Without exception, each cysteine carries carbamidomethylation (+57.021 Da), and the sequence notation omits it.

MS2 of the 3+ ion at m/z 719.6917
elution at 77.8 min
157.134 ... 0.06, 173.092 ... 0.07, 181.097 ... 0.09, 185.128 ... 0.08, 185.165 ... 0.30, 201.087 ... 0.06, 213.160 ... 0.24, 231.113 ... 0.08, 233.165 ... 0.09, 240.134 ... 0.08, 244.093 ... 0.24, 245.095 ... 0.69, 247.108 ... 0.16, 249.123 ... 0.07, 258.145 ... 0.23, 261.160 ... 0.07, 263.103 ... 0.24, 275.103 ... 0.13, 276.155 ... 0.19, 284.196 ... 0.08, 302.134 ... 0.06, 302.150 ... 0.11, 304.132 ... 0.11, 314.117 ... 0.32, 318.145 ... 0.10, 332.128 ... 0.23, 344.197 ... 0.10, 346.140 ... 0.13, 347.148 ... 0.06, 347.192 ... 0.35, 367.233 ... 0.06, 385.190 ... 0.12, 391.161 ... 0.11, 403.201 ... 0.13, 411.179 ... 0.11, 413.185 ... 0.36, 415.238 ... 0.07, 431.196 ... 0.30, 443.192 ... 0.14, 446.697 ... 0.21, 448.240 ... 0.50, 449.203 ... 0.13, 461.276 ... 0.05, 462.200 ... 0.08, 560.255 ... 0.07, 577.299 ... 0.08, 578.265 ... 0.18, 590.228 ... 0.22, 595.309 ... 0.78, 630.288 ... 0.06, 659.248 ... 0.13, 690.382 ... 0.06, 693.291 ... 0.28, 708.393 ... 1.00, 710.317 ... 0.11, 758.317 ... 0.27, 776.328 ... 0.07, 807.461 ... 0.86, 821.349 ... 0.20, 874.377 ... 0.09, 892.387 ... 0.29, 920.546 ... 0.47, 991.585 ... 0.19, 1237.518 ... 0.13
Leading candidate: [Gln->pyro-Glu]-QYAPM[Oxidation]SVFDQALVIFTAEK
Conf.: firm, 99%
PTMs: cyclisation to pyroglutamate on the N-terminus and oxidation on M5; Formula: C100H149N21O30S; Calculated monoisotopic mass: 2156.0500 Da; Precursor error: +1.5 ppm; Share of listed intensity explained: 81%; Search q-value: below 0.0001; Protein match: ATP synthase subunit alpha (atpA, B6EHT9); Observed mass: 2156.053 Da; Residues the ladder does not order: Q1-Y2, S6-V7, F8-Q10, E18-K19
Interpreted peaks:
157.134 ... 0.06 = AL-CO internal, 173.092 ... 0.07 = TA internal, 181.097 ... 0.09 = ?, 185.128 ... 0.08 = AL internal, 185.165 ... 0.30 = LV-CO internal, 201.087 ... 0.06 = AE internal, 213.160 ... 0.24 = LV internal, 231.113 ... 0.08 = FT-H2O internal, 233.165 ... 0.09 = IF-CO internal, 240.134 ... 0.08 = ?, 244.093 ... 0.24 = DQ internal, 245.095 ... 0.69 = PM[Oxidation] internal, 247.108 ... 0.16 = a2, 249.123 ... 0.07 = FT internal, 258.145 ... 0.23 = y2-H2O, 261.160 ... 0.07 = IF internal, 263.103 ... 0.24 = FD internal, 275.103 ... 0.13 = b2, 276.155 ... 0.19 = y2, 284.196 ... 0.08 = ALV internal, 302.134 ... 0.06 = TAE internal, 302.150 ... 0.11 = ?, 304.132 ... 0.11 = ?, 314.117 ... 0.32 = PM[Oxidation]S-H2O internal, 318.145 ... 0.10 = a3, 332.128 ... 0.23 = PM[Oxidation]S internal, 344.197 ... 0.10 = ?, 346.140 ... 0.13 = b3, 347.148 ... 0.06 = ?, 347.192 ... 0.35 = y3, 367.233 ... 0.06 = ?, 385.190 ... 0.12 = ?, 391.161 ... 0.11 = FDQ internal, 403.201 ... 0.13 = ?, 411.179 ... 0.11 = ?, 413.185 ... 0.36 = ?, 415.238 ... 0.07 = ?, 431.196 ... 0.30 = PM[Oxidation]SV internal, 443.192 ... 0.14 = b4, 446.697 ... 0.21 = ?, 448.240 ... 0.50 = y4, 449.203 ... 0.13 = SVFD internal, 461.276 ... 0.05 = VIFT internal, 462.200 ... 0.08 = FDQA internal, 560.255 ... 0.07 = ?, 577.299 ... 0.08 = y5-H2O, 578.265 ... 0.18 = PM[Oxidation]SVF internal, 590.228 ... 0.22 = b5, 595.309 ... 0.78 = y5, 630.288 ... 0.06 = ?, 659.248 ... 0.13 = b6-H2O, 690.382 ... 0.06 = y6-H2O, 693.291 ... 0.28 = PM[Oxidation]SVFD internal, 708.393 ... 1.00 = y6, 710.317 ... 0.11 = ?, 758.317 ... 0.27 = b7-H2O, 776.328 ... 0.07 = b7, 807.461 ... 0.86 = y7, 821.349 ... 0.20 = ?, 874.377 ... 0.09 = ?, 892.387 ... 0.29 = ?, 920.546 ... 0.47 = y8, 991.585 ... 0.19 = y9, 1237.518 ... 0.13 = b11

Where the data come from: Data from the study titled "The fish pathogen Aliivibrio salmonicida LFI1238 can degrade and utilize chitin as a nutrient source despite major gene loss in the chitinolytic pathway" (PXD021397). Species: Aliivibrio salmonicida LFI1238. Sample conditions: strain: LFI1238; medium: minimal medium with 1% beta-chitin as sole carbon source; time: mid-exponential phase. The proteins were cleaved with trypsin. Peptides were fragmented with HCD and the spectra were recorded on Q Exactive.